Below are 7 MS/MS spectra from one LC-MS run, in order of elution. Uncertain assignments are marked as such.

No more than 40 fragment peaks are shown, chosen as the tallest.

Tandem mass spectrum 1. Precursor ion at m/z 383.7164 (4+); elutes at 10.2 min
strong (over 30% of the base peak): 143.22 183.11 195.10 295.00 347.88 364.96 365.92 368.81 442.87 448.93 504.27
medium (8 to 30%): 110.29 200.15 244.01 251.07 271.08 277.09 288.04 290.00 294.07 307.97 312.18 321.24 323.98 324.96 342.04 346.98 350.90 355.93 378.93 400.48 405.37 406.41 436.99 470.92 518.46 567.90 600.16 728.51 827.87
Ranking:
1) AVQVGHLVSHSNRK | fairly confident
Elemental formula: C65H110N24O19
Explained intensity: 27%
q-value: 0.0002
Identified fragments: 143.22 is a2, 364.96 is y6 2+, 504.27 is y4, 470.92 is y8 2+, 321.24 is y5 2+, 110.29 is imm(H), 728.51 is y6, 567.90 is y10 2+

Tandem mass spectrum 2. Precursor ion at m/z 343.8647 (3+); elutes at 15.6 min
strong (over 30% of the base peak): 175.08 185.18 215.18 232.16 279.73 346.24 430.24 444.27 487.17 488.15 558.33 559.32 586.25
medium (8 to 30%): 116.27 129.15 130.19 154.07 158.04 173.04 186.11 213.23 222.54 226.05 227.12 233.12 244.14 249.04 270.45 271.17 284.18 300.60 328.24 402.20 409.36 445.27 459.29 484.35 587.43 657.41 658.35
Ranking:
1) SRGEGVVIGR | confident
Elemental formula: C42H76N16O14
Explained intensity: 56%
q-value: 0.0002
Identified fragments: 487.17 is b5, 444.27 is y4, 586.25 is b6, 232.16 is y2, 175.08 is y1, 430.24 is b4, 488.15 is b5 M+1, 445.27 is y4 M+1, 158.04 is y1-NH3, 227.12 is b2-NH3, 587.43 is b6 M+1, 244.14 is b2 or b5 2+, 226.05 is b2-H2O, 173.04 is y3 2+, 402.20 is a4, 300.60 is y6 2+

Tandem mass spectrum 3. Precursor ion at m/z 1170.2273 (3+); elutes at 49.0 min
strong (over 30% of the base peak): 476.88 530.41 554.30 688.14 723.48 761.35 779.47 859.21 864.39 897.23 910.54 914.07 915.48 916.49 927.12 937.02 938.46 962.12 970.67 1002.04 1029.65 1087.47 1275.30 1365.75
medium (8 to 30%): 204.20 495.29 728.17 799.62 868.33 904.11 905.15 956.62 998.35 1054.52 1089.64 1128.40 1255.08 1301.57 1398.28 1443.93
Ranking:
1) YSTEQNGEDVNSKGIC[Carbamidomethyl]PAALGTKDQQPAAFSPK | tentative
Identified fragments: 864.39 is y17 2+, 910.54 is y26 3+, 688.14 is y13 2+, 723.48 is b6, 1128.40 is y22-NH3 2+, 956.62 is y9-NH3, 1089.64 is b31 3+

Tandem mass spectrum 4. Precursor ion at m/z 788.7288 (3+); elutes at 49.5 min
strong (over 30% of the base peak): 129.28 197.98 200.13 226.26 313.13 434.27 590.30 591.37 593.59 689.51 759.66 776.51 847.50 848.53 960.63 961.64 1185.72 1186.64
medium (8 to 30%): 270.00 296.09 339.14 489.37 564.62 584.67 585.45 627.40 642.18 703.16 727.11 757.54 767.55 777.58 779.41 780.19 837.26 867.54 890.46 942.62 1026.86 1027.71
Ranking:
1) AKIPGC[Carbamidomethyl]TYC[Carbamidomethyl]QPQIASVGVTEGK | fairly confident
Elemental formula: C101H166N28O33S2
Explained intensity: 60%
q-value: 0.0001
Identified fragments: 593.59 is y12 2+, 847.50 is y9, 200.13 is b2, 590.30 is y6, 848.53 is y9 M+1, 776.51 is y8, 960.63 is y10, 759.66 is b13 2+, 689.51 is y7, 313.13 is b3, 961.64 is y10 M+1, 1185.72 is y12, 434.27 is y4, 591.37 is y6 M+1, 627.40 is b6, 703.16 is b12 2+, 942.62 is y10-H2O, 1026.86 is y19 2+, 777.58 is y8 M+1

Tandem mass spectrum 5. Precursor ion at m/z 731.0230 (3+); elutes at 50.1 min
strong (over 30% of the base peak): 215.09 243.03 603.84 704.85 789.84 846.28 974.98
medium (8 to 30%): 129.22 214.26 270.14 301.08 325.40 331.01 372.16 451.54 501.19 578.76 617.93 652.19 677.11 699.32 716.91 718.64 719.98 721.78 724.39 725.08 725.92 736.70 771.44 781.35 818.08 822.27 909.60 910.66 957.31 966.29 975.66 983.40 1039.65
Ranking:
1) LEEEIQEDAGERFQVSSPK | fairly confident
Elemental formula: C93H147N25O36
Explained intensity: 42%
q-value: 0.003
Identified fragments: 974.98 is y17 2+, 846.28 is y15 2+, 215.09 is a2, 789.84 is y14 2+, 243.03 is b2, 372.16 is b3, 331.01 is y3, 501.19 is b4, 724.39 is b6-H2O, 1039.65 is y18 2+

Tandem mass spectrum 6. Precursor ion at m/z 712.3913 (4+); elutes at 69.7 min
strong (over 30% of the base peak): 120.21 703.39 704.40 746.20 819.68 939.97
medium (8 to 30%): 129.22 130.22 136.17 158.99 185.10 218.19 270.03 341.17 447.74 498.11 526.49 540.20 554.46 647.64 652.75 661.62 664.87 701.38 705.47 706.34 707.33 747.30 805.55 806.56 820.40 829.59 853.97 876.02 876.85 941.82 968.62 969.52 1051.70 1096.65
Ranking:
1) GLKRPSVAIEPGDVAFLQYTGGTTGIAK | fairly confident
Elemental formula: C128H208N34O39
Explained intensity: 58%
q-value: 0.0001
Identified fragments: 746.20 is b15 2+, 704.40 is y8, 819.68 is b16 2+, 120.21 is imm(F), 939.97 is b18 2+, 805.55 is y9, 526.49 is b10 2+, 1051.70 is b10, 136.17 is imm(Y), 218.19 is y2, 968.62 is y10, 705.47 is y8 M+1, 876.02 is b17 2+, 806.56 is y9 M+1, 1096.65 is y11, 129.22 is y1-H2O

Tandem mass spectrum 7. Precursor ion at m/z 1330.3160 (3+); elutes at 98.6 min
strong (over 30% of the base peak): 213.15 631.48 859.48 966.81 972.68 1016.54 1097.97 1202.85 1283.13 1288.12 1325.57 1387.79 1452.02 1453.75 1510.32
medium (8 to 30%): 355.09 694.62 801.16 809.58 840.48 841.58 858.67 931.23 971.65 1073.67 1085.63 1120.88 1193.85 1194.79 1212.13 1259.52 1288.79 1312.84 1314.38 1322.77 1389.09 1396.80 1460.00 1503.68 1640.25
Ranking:
1) SGPDPEQFILDQSGNPLYVANEDDSQVTILDIEKNK | fairly confident
Elemental formula: C173H270N44O64
Explained intensity: 58%
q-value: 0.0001
Identified fragments: 1097.97 is y19 2+, 966.81 is y17 2+, 1202.85 is y21 2+, 972.68 is y8, 859.48 is y7, 1387.79 is y12, 631.48 is y5, 1288.12 is y23 2+, 931.23 is y16 2+ or y25 3+, 841.58 is y7-H2O, 1322.77 is y24-H2O 2+, 809.58 is y14 2+, 1259.52 is y22 2+, 1193.85 is y21-H2O 2+, 971.65 is b9, 1396.80 is b13-H2O, 694.62 is y12 2+, 1073.67 is y9, 858.67 is b8, 840.48 is b8-H2O or y22 3+, 1640.25 is y29 2+

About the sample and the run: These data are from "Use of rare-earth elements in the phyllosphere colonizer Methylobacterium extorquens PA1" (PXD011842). This sample is of Methylorubrum extorquens PA1 origin. Conditions of this sample: strain: PA1; material: bacterial cells; setting: in planta (Arabidopsis thaliana phyllosphere). The proteins were cleaved with trypsin. Acquired on Orbitrap Fusion with HCD. The fragment scans are low resolution (about ±0.5 m/z).